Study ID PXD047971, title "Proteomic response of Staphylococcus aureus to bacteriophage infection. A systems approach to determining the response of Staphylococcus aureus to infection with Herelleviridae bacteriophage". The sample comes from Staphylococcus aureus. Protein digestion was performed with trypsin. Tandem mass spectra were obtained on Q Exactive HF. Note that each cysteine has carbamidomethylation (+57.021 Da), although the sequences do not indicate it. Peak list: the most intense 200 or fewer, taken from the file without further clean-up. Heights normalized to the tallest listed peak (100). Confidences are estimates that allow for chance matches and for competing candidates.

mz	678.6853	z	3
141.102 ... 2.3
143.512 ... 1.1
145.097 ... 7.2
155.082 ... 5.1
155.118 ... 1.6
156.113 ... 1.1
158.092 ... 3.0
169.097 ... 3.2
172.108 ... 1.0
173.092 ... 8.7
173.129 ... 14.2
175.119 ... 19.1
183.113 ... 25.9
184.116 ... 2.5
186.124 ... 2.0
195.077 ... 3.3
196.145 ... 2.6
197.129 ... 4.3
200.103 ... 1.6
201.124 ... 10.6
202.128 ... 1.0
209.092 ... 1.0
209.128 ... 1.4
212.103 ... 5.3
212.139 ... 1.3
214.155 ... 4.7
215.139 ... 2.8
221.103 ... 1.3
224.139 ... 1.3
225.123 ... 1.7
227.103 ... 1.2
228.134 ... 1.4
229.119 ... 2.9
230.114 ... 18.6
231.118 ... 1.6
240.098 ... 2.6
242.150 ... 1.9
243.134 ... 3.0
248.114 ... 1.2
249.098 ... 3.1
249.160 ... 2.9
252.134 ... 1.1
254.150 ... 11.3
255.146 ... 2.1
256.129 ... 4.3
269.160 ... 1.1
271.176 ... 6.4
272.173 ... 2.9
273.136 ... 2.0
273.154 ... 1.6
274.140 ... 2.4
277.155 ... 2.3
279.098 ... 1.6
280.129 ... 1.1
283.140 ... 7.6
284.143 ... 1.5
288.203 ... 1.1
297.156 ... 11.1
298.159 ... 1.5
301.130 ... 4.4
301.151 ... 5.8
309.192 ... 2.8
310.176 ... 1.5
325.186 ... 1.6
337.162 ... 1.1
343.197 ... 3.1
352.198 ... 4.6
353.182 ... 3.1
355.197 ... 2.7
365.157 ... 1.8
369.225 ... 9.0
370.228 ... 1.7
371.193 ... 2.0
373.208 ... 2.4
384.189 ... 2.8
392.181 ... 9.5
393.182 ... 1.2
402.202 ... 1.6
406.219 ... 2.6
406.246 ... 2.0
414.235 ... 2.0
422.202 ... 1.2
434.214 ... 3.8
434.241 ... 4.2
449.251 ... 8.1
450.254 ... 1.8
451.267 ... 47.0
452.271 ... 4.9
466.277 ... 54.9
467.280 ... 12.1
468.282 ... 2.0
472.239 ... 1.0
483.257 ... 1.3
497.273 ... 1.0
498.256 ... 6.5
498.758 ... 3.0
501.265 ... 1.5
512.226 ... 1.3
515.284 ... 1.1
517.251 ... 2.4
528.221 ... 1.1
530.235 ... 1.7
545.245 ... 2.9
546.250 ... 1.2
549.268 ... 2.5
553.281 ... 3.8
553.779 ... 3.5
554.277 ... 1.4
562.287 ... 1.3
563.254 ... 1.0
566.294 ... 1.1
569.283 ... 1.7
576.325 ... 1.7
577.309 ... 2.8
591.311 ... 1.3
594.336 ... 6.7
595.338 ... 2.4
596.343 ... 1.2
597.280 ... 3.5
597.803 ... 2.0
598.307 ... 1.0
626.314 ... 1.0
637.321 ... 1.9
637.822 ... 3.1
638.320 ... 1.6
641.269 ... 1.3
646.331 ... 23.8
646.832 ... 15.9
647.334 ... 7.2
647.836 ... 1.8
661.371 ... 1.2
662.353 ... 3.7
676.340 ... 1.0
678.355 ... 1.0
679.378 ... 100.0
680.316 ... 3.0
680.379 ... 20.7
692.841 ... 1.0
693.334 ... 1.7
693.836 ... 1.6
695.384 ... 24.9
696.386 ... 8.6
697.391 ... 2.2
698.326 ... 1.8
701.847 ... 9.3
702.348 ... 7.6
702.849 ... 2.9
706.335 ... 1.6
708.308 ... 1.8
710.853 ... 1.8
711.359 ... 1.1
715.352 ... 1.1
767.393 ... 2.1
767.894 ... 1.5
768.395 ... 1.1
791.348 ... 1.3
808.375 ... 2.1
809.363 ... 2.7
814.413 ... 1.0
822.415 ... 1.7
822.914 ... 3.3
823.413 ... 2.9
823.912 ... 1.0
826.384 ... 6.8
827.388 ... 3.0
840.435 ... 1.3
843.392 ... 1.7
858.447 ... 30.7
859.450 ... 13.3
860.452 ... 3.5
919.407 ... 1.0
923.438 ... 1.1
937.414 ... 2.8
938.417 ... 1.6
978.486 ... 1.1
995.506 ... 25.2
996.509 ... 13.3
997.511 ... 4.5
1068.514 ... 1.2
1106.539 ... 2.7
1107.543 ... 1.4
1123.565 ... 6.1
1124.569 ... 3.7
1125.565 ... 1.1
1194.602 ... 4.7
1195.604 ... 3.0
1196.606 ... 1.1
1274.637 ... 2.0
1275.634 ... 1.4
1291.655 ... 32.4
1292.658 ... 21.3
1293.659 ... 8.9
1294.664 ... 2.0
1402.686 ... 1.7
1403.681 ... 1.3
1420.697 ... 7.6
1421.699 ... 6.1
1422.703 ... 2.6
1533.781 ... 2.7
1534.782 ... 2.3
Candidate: VTATQIEPAQHYTQPPPR - 0.99
Molecular formula: C90H140N26O28
Error: +0.5 ppm
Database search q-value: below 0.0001
Residues whose order the peaks leave open: V1-T2, A3-T4
What each peak is: int. PA-CO = 141.102 | int. TA-CO = 145.097 | int. TA-H2O = 155.082 | y1-NH3 = 158.092 | int. PA = 169.097 | int. AQ-CO = 172.108 | int. TA = 173.092 | a2 = 173.129 | y1 = 175.119 | b2-H2O = 183.113 | b2-H2O isotope = 184.116 | int. AQ = 200.103 | b2 = 201.124 | b2 isotope = 202.128 | int. EP-H2O = 209.092 | int. TQ-H2O = 212.103 | int. QI-CO = 214.155 | int. IE-CO = 215.139 | int. IE-H2O = 225.123 | int. EP = 227.103 | int. TQ = 230.114 | int. TQ isotope = 231.118 | int. QI = 242.150 | int. IE = 243.134 | b3-H2O = 254.150 | y2-NH3 = 255.146 | int. TAT-H2O = 256.129 | y2 = 272.173 | int. HY-CO = 273.136 | int. TAT = 274.140 | int. ATQ-H2O = 283.140 | int. ATQ-H2O isotope = 284.143 | int. PAQ = 297.156 | int. PAQ isotope = 298.159 | int. HY = 301.130 | int. ATQ = 301.151 | int. TQI-H2O = 325.186 | int. AQH = 337.162 | int. TQI = 343.197 | y3-NH3 = 352.198 | int. QIE-H2O = 353.182 | b4-H2O = 355.197 | y3 = 369.225 | y3 isotope = 370.228 | int. QIE = 371.193 | b4 = 373.208 | int. TATQ = 402.202 | int. ATQI = 414.235 | int. PAQH = 434.214 | y4-NH3 = 449.251 | y4-NH3 isotope = 450.254 | y4 = 466.277 | y4 isotope = 467.280 | y4 2nd isotope = 468.282 | int. TQIE = 472.239 | b5-H2O = 483.257 | y8++ = 498.256 | y8++ isotope = 498.758 | b5 = 501.265 | int. QHYT = 530.235 | y9-H2O++ = 553.281 | y9-H2O++ isotope = 553.779 | y9-H2O++ 2nd isotope = 554.277 | y9++ = 562.287 | y5-NH3 = 577.309 | y5 = 594.336 | y5 isotope = 595.338 | y5 2nd isotope = 596.343 | int. PAQHY = 597.280 | y10++ = 597.803 | y10++ isotope = 598.307 | y11-H2O++ = 637.321 | y11-NH3++ = 637.822 | y11-NH3++ isotope = 638.320 | y11++ = 646.331 | y11++ isotope = 646.832 | y11++ 2nd isotope = 647.334 | y11++ 3rd isotope = 647.836 | y6 = 695.384 | y6 isotope = 696.386 | y6 2nd isotope = 697.391 | int. PAQHYT = 698.326 | y12-H2O++ = 701.847 | y12-H2O++ isotope = 702.348 | y12-H2O++ 2nd isotope = 702.849 | y12++ = 710.853 | y12++ isotope = 711.359 | y13++ = 767.393 | y13++ isotope = 767.894 | y13++ 2nd isotope = 768.395 | y14-H2O++ = 822.415 | y14-NH3++ = 822.914 | y14-NH3++ isotope = 823.413 | y14-NH3++ 2nd isotope = 823.912 | y7 = 858.447 | y7 isotope = 859.450 | y7 2nd isotope = 860.452 | y8-NH3 = 978.486 | y8 = 995.506 | y8 isotope = 996.509 | y8 2nd isotope = 997.511 | y9-NH3 = 1106.539 | y9-NH3 isotope = 1107.543 | y9 = 1123.565 | y9 isotope = 1124.569 | y9 2nd isotope = 1125.565 | y10 = 1194.602 | y10 isotope = 1195.604 | y10 2nd isotope = 1196.606 | y11-NH3 = 1274.637 | y11-NH3 isotope = 1275.634 | y11 = 1291.655 | y11 isotope = 1292.658 | y11 2nd isotope = 1293.659 | y11 3rd isotope = 1294.664 | y12-H2O = 1402.686 | y12-H2O isotope = 1403.681 | y12 = 1420.697 | y12 isotope = 1421.699 | y12 2nd isotope = 1422.703 | y13 = 1533.781 | y13 isotope = 1534.782